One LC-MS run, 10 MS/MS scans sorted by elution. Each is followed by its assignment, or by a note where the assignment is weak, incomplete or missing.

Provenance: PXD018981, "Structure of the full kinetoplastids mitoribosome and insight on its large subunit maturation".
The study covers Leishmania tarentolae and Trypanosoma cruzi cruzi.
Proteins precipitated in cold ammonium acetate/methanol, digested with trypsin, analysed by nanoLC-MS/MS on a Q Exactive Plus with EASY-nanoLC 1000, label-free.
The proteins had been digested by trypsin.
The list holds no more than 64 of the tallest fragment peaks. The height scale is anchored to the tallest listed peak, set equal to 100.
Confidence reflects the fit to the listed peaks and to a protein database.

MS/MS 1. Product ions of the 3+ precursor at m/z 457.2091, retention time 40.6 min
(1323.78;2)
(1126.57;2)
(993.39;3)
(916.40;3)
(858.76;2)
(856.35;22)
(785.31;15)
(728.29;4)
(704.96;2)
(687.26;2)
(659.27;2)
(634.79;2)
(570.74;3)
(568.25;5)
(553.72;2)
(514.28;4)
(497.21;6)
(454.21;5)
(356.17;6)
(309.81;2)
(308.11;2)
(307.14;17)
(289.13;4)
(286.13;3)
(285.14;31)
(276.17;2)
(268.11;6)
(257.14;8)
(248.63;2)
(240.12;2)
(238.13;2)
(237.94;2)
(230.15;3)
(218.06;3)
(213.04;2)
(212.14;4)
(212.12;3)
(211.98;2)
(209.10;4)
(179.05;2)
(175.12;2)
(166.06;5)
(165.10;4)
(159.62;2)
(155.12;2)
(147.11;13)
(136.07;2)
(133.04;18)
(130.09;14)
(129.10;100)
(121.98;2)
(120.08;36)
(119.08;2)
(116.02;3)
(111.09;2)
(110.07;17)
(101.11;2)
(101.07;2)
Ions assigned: 147.11 (y1) | 307.14 (y2) | 454.21 (y3) | 568.25 (y4) | 728.29 (y5) | 785.31 (y6) | 856.35 (y7) | 993.39 (y8) | 497.21 (y8 2+) | 570.74 (y9 2+) | 634.79 (y10 2+) | 230.15 (b2) | 514.28 (b4) | 916.40 (b8) | 129.10 (y1-H2O) | 130.09 (y1-NH3) | 289.13 (y2-H2O) | 212.14 (b2-H2O) | 248.63 (b4-H2O 2+) | 209.10 (internal-HA) | 218.06 (internal-GC(cam)) | 257.14 (internal-FH-CO) | 276.17 (internal-KF) | 285.14 (internal-FH) | 308.11 (internal-FC(cam)) | 356.17 (internal-FHA) | 101.11 (imm K) | 110.07 (imm H) | 120.08 (imm F) | 133.04 (imm C(cam))
Top hit: TKFHAGC(cam)NFC(cam)K (confident, 99%)
Calculated monoisotopic mass: 1368.6067 Da

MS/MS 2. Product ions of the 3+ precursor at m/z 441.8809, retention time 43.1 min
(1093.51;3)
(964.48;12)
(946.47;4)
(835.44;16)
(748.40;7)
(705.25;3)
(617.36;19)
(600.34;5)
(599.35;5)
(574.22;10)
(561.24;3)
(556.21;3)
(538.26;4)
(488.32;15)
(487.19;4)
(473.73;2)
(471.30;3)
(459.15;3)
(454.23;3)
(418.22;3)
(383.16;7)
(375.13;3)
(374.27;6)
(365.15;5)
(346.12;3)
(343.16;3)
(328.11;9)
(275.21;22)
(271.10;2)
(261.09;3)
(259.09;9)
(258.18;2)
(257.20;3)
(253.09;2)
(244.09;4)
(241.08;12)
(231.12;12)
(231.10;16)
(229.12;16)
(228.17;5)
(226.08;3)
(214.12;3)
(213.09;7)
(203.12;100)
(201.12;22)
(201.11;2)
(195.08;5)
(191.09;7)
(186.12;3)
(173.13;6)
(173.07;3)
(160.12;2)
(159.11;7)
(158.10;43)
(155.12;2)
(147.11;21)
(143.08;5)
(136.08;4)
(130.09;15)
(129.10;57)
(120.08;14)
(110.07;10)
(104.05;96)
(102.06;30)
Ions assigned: 147.11 (y1) | 275.21 (y2) | 374.27 (y3) | 488.32 (y4) | 617.36 (y5) | 748.40 (y6) | 835.44 (y7) | 418.22 (y7 2+) | 964.48 (y8) | 1093.51 (y9) | 231.12 (b2) | 129.10 (y1-H2O) | 130.09 (y1-NH3) | 257.20 (y2-H2O) | 258.18 (y2-NH3) | 471.30 (y4-NH3) | 599.35 (y5-H2O) | 600.34 (y5-NH3) | 946.47 (y8-H2O) | 473.73 (y8-H2O 2+) | 538.26 (y9-H2O 2+) | 203.12 (a2) | 186.12 (internal-NV-CO) | 201.12 (internal-VE-CO) | 214.12 (internal-NV) | 226.08 (internal-EN-H2O) | 228.17 (internal-VK) | 229.12 (internal-VE) | 231.10 (internal-EE-CO) | 241.08 (internal-EE-H2O) | 244.09 (internal-EN) | 259.09 (internal-EE) | 261.09 (internal-ME) | 328.11 (internal-EES-H2O) | 343.16 (internal-ENV) | 346.12 (internal-EES) | 375.13 (internal-MEN) | 102.06 (imm E) | 104.05 (imm M)
Top hit: MVEESMENVKK (confident, 99%)
Calculated monoisotopic mass: 1322.6210 Da

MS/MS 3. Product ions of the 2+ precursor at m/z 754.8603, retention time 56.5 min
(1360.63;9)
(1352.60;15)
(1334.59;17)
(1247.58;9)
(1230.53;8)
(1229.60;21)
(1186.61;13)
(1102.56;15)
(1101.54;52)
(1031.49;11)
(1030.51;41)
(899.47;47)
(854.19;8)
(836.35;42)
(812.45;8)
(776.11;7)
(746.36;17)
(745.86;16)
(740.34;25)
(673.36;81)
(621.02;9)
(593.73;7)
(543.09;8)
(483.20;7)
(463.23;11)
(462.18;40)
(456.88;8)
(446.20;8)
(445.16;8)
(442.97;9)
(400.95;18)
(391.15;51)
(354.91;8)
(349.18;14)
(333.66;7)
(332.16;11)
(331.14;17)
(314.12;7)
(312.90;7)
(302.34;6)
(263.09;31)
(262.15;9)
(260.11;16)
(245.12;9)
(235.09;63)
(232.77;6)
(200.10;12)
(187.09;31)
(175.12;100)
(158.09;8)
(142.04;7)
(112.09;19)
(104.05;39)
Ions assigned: 175.12 (y1) | 262.15 (y2) | 349.18 (y3) | 463.23 (y4) | 673.36 (y6) | 263.09 (b2) | 391.15 (b3) | 462.18 (b4) | 836.35 (b7) | 1247.58 (b11) | 1334.59 (b12) | 158.09 (y1-NH3) | 245.12 (y2-NH3) | 332.16 (y3-NH3) | 446.20 (y4-NH3) | 812.45 (y7-NH3) | 899.47 (y8-NH3) | 1030.51 (y9-NH3) | 1101.54 (y10-NH3) | 1229.60 (y11-NH3) | 1360.63 (y12-NH3) | 445.16 (b4-NH3) | 1230.53 (b11-NH3) | 235.09 (a2) | 745.86 (precursor-H2O 2+) | 746.36 (precursor-NH3 2+) | 200.10 (internal-QA) | 260.11 (internal-MQ) | 331.14 (internal-MQA) | 104.05 (imm M) | 112.09 (imm R-NH3)
Top hit: MMQAMSRPLNSSR (confident, 99%)
Calculated monoisotopic mass: 1507.7058 Da

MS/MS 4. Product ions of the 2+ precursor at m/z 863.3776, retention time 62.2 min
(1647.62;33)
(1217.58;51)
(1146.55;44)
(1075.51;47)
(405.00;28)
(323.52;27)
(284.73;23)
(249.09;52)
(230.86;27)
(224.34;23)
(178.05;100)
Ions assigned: 1075.51 (y10) | 1146.55 (y11) | 1217.58 (y12) | 249.09 (b2)
Top hit: M(ox)TEMAAAAADAERDEK (fairly confident, 85%) or MTEM(ox)AAAAADAERDEK (doubtful, 5%)
Localization is not certain.
Calculated monoisotopic mass: 1724.7346 Da

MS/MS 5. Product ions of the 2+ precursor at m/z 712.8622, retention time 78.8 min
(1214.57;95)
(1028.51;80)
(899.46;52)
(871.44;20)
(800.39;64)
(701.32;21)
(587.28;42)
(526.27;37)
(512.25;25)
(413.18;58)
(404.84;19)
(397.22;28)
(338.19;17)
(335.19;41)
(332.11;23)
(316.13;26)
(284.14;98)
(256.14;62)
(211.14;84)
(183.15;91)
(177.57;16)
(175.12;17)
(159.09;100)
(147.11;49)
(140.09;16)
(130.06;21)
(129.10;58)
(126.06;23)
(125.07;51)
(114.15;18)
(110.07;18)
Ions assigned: 147.11 (y1) | 335.19 (y3) | 587.28 (y5) | 701.32 (y6) | 800.39 (y7) | 899.46 (y8) | 1028.51 (y9) | 1214.57 (y10) | 211.14 (b2) | 397.22 (b3) | 526.27 (b4) | 129.10 (y1-H2O) | 183.15 (a2) | 256.14 (internal-PW-CO) | 284.14 (internal-PW) | 316.13 (internal-WE) | 413.18 (internal-PWE) | 512.25 (internal-PWEV) | 110.07 (imm H) | 159.09 (imm W)
Top hit: LPWEVVNHDSTK (confident, 99%)
Calculated monoisotopic mass: 1423.7096 Da

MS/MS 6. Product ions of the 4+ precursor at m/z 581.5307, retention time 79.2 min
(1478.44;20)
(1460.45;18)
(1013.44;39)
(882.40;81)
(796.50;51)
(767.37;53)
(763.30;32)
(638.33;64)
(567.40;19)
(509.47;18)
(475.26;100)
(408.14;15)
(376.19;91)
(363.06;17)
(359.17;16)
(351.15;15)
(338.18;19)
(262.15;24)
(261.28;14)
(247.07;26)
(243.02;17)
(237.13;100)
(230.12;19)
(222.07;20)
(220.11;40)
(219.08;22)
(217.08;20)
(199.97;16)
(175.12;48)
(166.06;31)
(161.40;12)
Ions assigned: 175.12 (y1) | 262.15 (y2) | 376.19 (y3) | 475.26 (y4) | 638.33 (y5) | 767.37 (y6) | 882.40 (y7) | 1013.44 (y8) | 237.13 (b2) | 338.18 (b3) | 359.17 (y3-NH3) | 219.08 (internal-MD-CO) | 230.12 (internal-AAS) | 247.07 (internal-MD) | 408.14 (internal-DEY)
Top hit: VHTEQGKAASSTIMDEYVNSR (confident, 99%)
Calculated monoisotopic mass: 2322.0910 Da

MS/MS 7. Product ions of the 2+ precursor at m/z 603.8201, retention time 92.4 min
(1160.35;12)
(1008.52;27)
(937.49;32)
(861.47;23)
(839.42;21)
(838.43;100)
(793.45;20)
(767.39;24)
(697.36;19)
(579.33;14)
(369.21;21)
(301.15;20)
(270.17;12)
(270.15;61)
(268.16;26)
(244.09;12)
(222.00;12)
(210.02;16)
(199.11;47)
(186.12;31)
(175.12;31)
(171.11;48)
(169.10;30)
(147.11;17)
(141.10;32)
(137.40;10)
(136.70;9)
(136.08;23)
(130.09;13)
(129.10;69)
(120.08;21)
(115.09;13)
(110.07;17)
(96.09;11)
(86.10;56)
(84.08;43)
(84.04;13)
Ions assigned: 175.12 (y1) | 767.39 (y6) | 838.43 (y7) | 937.49 (y8) | 1008.52 (y9) | 199.11 (b2) | 270.15 (b3) | 369.21 (b4) | 171.11 (a2) | 141.10 (internal-PA-CO) | 169.10 (internal-PA) | 268.16 (internal-PAV) | 86.10 (imm L/I) | 136.08 (imm Y)
Top hit: TPAVAAMIYNR (confident, 99%)
Calculated monoisotopic mass: 1205.6227 Da

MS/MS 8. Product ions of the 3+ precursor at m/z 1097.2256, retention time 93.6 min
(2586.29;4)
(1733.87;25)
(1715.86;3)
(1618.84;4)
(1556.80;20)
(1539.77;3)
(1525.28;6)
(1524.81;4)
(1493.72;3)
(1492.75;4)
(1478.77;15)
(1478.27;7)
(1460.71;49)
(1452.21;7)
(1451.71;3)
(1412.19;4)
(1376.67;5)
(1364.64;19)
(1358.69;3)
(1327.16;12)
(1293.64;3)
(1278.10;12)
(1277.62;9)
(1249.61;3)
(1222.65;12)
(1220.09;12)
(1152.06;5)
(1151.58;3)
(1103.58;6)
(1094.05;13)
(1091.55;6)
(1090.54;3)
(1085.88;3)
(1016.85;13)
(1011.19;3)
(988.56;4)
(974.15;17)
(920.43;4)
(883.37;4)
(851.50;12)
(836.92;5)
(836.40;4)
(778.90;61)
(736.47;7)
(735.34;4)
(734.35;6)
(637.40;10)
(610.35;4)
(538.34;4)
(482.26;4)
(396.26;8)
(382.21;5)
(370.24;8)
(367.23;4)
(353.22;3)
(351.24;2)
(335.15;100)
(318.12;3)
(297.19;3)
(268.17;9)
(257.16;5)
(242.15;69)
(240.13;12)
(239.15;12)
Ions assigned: 335.15 (y2) | 735.34 (y6) | 920.43 (y8) | 1090.54 (y10) | 1556.80 (y14) | 778.90 (y14 2+) | 836.40 (y15 2+) | 1094.05 (y20 2+) | 1220.09 (y22 2+) | 1376.67 (y25 2+) | 1412.19 (y26 2+) | 1460.71 (y27 2+) | 1016.85 (y28 3+) | 242.15 (b2) | 370.24 (b3) | 538.34 (b5) | 637.40 (b6) | 736.47 (b7) | 851.50 (b8) | 988.56 (b9) | 1103.58 (b10) | 1618.84 (b15) | 1733.87 (b16) | 1478.27 (b28 2+) | 318.12 (y2-NH3) | 1539.77 (y14-NH3) | 1451.71 (y27-H2O 2+) | 1452.21 (y27-NH3 2+) | 353.22 (b3-NH3) | 1715.86 (b16-H2O) | 1091.55 (precursor-NH3 3+) | 257.16 (internal-QK) | 268.17 (internal-PAV) | 297.19 (internal-KPA) | 367.23 (internal-PAVV) | 396.26 (internal-KPAV) | 482.26 (internal-PAVVD) | 1478.77 (b28 2+ isotope)
Top hit: LQKPAVVDHDSVTVEDPNRVGLNAATLDC(cam)R (confident, 99%)
Calculated monoisotopic mass: 3288.6521 Da

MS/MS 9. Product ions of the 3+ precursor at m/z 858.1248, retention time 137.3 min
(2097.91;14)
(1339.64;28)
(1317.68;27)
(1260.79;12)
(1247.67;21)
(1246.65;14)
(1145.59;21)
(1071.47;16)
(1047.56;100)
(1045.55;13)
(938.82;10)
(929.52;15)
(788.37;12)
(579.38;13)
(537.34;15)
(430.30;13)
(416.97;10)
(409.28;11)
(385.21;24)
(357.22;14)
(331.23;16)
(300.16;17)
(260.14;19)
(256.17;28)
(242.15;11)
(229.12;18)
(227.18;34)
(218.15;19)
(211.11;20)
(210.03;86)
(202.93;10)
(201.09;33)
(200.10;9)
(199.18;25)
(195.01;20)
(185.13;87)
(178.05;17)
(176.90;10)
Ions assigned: 218.15 (y2) | 331.23 (y3) | 430.30 (y4) | 929.52 (y9) | 1145.59 (y11) | 1246.65 (y12) | 1317.68 (y13) | 185.13 (b2) | 256.17 (b3) | 385.21 (b4) | 357.22 (a4) | 300.16 (internal-AEV)
Top hit: ALAEVAQAELMKATSEEALDAVLAK (fairly confident, 90%)
Calculated monoisotopic mass: 2571.3466 Da

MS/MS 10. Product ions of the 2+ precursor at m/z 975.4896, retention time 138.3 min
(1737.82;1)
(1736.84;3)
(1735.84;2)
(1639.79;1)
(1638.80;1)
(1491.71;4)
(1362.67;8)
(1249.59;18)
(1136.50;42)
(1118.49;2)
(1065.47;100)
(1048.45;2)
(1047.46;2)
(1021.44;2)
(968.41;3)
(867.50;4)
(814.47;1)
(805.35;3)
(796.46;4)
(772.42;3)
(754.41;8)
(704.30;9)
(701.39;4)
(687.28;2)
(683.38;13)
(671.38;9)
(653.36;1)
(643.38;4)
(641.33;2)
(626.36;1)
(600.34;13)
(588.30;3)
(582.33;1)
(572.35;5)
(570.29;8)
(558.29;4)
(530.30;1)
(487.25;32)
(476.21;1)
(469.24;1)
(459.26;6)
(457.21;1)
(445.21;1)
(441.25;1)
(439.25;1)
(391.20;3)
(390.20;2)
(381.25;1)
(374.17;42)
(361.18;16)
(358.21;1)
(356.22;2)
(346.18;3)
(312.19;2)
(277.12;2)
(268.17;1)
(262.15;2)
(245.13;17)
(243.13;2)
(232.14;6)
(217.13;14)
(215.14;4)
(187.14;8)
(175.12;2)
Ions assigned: 175.12 (y1) | 232.14 (y2) | 346.18 (y3) | 814.47 (y8) | 1065.47 (b11) | 1136.50 (b12) | 1047.46 (b11-H2O) | 1048.45 (b11-NH3) | 1118.49 (b12-H2O)
Top hit: SGTSATMVKSDAAKTPANGR (tentative, 45%) or KSLWEGAPC(cam)LTHTFFR (doubtful, 5%)
Different peptides fit this precursor.